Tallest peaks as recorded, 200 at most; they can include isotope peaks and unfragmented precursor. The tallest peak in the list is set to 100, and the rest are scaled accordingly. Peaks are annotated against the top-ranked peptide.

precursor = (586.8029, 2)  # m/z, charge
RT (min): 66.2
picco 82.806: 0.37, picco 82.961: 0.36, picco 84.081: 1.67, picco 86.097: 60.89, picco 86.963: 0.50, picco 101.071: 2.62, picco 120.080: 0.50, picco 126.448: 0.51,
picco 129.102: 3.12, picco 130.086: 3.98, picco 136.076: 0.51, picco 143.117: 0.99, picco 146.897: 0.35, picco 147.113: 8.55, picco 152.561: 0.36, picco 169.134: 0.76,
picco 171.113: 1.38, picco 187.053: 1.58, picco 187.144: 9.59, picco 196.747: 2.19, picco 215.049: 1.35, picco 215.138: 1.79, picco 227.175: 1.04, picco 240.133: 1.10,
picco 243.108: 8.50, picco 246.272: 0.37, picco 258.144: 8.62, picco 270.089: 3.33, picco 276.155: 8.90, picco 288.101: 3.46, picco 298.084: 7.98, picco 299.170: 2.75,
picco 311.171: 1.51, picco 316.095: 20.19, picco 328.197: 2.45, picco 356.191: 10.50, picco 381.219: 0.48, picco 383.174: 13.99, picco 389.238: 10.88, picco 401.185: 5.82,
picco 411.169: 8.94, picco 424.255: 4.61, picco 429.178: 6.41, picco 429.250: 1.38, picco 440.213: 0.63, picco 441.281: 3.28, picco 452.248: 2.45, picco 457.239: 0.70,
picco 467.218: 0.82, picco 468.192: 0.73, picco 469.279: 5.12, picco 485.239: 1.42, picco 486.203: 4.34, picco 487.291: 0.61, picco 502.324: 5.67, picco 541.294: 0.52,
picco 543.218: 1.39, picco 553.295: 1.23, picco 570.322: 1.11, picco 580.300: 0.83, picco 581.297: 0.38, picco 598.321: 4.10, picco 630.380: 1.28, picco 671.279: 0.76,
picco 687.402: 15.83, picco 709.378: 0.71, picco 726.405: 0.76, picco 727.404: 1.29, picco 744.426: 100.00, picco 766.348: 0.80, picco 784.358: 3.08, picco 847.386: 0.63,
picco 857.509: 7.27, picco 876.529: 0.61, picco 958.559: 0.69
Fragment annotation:
147.113 y1
276.155 y2
389.238 y3
502.324 y4
630.380 y5
687.402 y6
744.426 y7
857.509 y8
429.250 y8^2
958.559 y9
215.049 b2
316.095 b3
429.178 b4
486.203 b5
543.218 b6
671.279 b7
784.358 b8
129.102 y1-H2O
130.086 y1-NH3
258.144 y2-H2O
726.405 y7-H2O
727.404 y7-NH3
298.084 b3-H2O
411.169 b4-H2O
468.192 b5-H2O
766.348 b8-H2O
187.053 a2
288.101 a3
401.185 a4
143.117 internal-LG-CO
171.113 internal-LG
187.144 internal-TL-CO
215.138 internal-TL
227.175 internal-LL
243.108 internal-GGQ
299.170 internal-GQL
356.191 internal-LGGQ
84.081 imm(K-NH3)
86.097 imm(L/I)
101.071 imm(Q)
Likeliest peptide: C[+39.9949]ATLGGQLLEK, fair, 75%

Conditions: The specimen is from Sordaria macrospora. Recorded for this sample: strain: R19027 (wild type); genotype: wild type; genome: PRJNA391581; material: mycelium; time: 7 days; medium: BMM liquid medium; method: trypsin digestion, pH 8. Protease: trypsin.